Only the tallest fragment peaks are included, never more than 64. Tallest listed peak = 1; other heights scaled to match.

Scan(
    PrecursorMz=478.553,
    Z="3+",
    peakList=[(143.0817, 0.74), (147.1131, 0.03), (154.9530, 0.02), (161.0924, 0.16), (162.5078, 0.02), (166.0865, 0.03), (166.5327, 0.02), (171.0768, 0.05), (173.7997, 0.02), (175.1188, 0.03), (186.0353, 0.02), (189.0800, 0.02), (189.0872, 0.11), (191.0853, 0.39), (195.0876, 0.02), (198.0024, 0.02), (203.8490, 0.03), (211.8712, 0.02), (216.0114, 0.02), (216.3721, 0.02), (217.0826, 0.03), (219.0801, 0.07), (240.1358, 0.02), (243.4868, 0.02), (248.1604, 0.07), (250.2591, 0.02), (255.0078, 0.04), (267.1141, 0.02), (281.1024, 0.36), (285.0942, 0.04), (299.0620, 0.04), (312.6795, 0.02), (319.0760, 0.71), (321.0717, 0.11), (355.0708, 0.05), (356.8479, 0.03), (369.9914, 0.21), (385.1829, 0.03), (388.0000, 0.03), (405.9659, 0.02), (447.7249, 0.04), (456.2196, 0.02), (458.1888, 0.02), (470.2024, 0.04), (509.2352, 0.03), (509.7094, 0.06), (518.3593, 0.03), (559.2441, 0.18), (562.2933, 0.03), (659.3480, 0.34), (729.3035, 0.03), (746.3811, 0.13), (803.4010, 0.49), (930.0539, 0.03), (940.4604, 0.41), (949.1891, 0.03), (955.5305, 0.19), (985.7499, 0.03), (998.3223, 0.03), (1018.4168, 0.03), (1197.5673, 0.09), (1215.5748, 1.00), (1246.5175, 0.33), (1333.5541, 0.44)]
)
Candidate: SMSSTHGSPSVNSR
ID confidence: 0.99
Modifications: none
Calculated monoisotopic mass: 1432.6365 Da
Species: Mus musculus
Assignments:
175.1188	y1
191.0853	a2
219.0801	b2
562.2933	y5
659.3480	y6
746.3811	y7
803.4010	y8
940.4604	y9
1197.5673	y12-H2O
1215.5748	y12

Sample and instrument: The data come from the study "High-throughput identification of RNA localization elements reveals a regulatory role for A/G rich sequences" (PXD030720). The sample under study is from Mus musculus. Recorded for this sample: material: RNA pull-down eluate from differentiated neuronal cell lysate; extract: desthiobiotinylated RNA affinity purification. For digestion, trypsin was used. What were the spectra measured on? Q Exactive HF. Processing: isotope clusters collapsed and converted to charge 1; other peaks left as measured.